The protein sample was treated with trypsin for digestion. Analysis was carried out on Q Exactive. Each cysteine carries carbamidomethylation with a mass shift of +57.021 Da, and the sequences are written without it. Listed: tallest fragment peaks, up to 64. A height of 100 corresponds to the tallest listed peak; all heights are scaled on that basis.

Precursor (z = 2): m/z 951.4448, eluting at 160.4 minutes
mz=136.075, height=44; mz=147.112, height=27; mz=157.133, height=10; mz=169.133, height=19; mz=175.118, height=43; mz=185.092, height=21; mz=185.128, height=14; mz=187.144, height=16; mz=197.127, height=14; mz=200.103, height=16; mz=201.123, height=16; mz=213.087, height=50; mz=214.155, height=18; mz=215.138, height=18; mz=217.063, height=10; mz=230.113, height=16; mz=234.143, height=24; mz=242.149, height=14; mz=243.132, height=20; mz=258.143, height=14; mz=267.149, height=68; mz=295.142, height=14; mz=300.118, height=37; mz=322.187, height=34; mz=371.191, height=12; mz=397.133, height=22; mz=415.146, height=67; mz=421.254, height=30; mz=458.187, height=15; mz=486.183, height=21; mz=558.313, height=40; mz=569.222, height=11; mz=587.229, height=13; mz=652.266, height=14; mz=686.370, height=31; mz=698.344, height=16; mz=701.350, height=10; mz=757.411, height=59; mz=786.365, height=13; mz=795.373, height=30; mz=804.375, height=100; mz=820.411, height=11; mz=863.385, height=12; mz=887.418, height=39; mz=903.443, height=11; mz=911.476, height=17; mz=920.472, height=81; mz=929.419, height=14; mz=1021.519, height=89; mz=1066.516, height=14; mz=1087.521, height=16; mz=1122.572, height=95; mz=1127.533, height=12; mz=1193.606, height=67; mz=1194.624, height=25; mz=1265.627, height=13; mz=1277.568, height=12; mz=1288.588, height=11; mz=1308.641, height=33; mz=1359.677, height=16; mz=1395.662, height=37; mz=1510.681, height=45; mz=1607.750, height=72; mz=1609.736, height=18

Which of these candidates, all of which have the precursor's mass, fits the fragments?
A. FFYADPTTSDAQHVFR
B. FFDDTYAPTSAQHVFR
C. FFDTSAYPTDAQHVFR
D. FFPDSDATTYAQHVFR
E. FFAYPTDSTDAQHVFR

(D)
Matching the b and y ions to the spectrum gives 9 for A, 9 for B, 10 for C, 17 for D and 10 for E.

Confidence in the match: very strong, 99%
Matched peaks:
- 136.075: imm. Y
- 175.118: y1
- 185.092: internal-PD-CO
- 200.103: internal-AQ
- 213.087: internal-PD
- 267.149: a2
- 295.142: b2
- 300.118: internal-PDS
- 322.187: y2
- 415.146: internal-PDSD
- 421.254: y3
- 486.183: internal-PDSDA
- 558.313: y4
- 587.229: internal-PDSDAT
- 686.370: y5
- 698.344: y12^2+
- 757.411: y6
- 795.373: y14-H2O^2+
- 804.375: y14^2+
- 903.443: y7-NH3
- 920.472: y7
- 1021.519: y8
- 1122.572: y9
- 1193.606: y10
- 1308.641: y11
- 1395.662: y12
- 1510.681: y13
- 1607.750: y14